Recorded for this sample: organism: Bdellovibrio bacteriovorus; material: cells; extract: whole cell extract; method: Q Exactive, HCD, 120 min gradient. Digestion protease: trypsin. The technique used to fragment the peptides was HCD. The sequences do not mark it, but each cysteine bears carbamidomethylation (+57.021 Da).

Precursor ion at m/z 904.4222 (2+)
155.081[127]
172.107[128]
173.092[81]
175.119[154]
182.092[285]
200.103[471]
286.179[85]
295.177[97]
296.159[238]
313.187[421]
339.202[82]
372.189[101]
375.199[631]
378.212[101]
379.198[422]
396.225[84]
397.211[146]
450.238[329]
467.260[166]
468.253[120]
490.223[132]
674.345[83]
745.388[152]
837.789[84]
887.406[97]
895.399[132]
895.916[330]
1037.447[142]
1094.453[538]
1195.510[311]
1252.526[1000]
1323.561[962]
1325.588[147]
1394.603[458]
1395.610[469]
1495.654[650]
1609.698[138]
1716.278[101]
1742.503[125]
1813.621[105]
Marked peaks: none made
Call: unknown